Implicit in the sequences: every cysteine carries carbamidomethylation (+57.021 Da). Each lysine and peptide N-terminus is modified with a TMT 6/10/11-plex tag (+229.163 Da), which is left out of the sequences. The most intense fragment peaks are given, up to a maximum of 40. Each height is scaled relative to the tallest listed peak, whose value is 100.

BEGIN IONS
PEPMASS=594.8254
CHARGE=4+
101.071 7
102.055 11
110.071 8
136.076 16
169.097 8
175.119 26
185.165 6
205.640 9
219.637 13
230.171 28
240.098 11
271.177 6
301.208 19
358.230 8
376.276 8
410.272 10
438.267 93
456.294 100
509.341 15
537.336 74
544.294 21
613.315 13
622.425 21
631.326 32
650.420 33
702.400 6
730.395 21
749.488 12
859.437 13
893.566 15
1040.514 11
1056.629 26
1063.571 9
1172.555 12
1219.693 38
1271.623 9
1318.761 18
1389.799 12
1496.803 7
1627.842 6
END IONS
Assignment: QADSVEQAVYYCKK, probability 99%
Modifications: only the fixed ones; Molecular formula: C97[13C]12H173N22[15N]3O31S; Theoretical neutral mass: 2375.2764 Da; Precursor error: -1.6 ppm; Explained intensity: 38%; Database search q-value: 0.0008; Organism: Homo sapiens; Precursor neutral mass: 2375.272 Da; Residues the ladder does not order: A2-D3, C12-K13
Fragment assignments:
y(1) 376.276
y(3) 893.566
y(4) 1056.629
y(5) 1219.693
y(6) 1318.761
y(7) 1389.799
b(1) 358.230
b(3) 544.294
b(4) 631.326
b(5) 730.395
b(6) 859.437
b(4)-H2O 613.315
b(8)-H2O 1040.514
a(5) 702.400
imm Q 101.071
imm E 102.055
imm Y 136.076
whole tag 230.171

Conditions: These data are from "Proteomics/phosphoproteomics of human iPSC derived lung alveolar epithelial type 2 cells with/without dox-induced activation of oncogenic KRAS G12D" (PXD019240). Organism of origin: Homo sapiens. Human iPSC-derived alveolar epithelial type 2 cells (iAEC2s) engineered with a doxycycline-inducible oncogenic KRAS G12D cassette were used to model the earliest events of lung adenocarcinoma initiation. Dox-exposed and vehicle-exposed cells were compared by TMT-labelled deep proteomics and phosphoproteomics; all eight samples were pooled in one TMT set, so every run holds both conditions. Experimental condition: strain: iPSC line with NKX2-1 GFP and SFTPC tdTomato reporters; material: iPSC-derived alveolar epithelial type 2 cells; genotype: doxycycline-inducible KRAS G12D in AAVS1; extract: whole proteome; tmt mix: doxycycline vs vehicle. Proteins were proteolysed with trypsin. The data come from Q Exactive HF-X. Peaks come from MaxQuant's processed lists, in which most multiply charged fragments are given as 1+.